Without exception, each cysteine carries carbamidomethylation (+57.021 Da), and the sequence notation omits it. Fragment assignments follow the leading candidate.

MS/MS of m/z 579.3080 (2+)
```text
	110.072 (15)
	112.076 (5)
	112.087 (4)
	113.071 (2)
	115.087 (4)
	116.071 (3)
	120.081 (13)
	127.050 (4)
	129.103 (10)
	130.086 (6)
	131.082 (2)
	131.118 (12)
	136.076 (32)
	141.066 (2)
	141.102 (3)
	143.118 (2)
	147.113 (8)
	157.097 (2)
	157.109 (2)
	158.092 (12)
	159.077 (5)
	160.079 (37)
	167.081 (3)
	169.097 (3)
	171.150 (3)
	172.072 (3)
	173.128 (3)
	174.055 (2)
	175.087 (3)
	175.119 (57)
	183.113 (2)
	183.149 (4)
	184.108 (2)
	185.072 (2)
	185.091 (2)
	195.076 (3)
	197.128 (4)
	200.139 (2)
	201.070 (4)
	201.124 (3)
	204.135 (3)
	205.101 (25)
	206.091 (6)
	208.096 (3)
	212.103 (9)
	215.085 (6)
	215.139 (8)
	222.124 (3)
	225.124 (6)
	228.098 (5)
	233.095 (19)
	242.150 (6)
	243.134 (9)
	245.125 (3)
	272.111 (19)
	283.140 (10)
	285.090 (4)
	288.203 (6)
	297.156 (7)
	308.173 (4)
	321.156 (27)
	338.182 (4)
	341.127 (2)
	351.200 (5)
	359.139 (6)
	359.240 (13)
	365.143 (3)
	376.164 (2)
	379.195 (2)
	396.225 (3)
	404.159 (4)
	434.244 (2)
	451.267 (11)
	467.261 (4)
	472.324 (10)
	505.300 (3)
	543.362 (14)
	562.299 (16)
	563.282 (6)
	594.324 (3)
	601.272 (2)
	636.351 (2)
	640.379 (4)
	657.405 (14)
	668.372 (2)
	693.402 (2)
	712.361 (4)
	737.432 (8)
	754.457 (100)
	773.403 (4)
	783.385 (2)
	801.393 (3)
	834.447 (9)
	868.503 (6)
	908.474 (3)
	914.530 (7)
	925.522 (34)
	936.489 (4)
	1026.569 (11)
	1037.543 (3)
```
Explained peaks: 112.09 -> immonium R-NH3, 131.08 -> int TG-CO, 141.07 -> int TG-H2O, 157.11 -> y_1-H2O, 158.09 -> y_1-NH3, 159.08 -> int TG, 172.07 -> int GN, 175.12 -> y_1, 184.11 -> int NP-CO, 205.10 -> a_2, 212.10 -> int NP, 215.09 -> b_2-H2O, 233.10 -> b_2, 283.14 -> int PNA, 288.20 -> y_2, 359.24 -> y_3, 376.16 -> a_4, 396.23 -> int PNAL, 404.16 -> b_4, 467.26 -> int PNALA, 472.32 -> y_4, 543.36 -> y_5, 640.38 -> y_6-NH3, 657.41 -> y_6, 737.43 -> y_7-NH3, 754.46 -> y_7, 868.50 -> y_8, 925.52 -> y_9, 1026.57 -> y_10
Likeliest peptide: MTGNPNALALR, probability 0.99
Formula: C48H84N16O15S | Monoisotopic mass: 1156.6023 Da | Share of listed intensity explained: 48% | Neutral mass: 1156.601 Da | Specificity: one end was not made by the enzyme

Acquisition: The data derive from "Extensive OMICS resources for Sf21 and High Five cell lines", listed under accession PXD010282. The study covers Spodoptera frugiperda and Trichoplusia ni. Recorded for this sample: strain: Sf21; material: cells; extract: tryptic peptides, high pH reversed-phase prefractionated; method: MaxQuant Andromeda peak list, HCD FTMS. Cleavage enzyme: trypsin. The peak lists were processed by MaxQuant, which moves fragments of known charge to their 1+ m/z.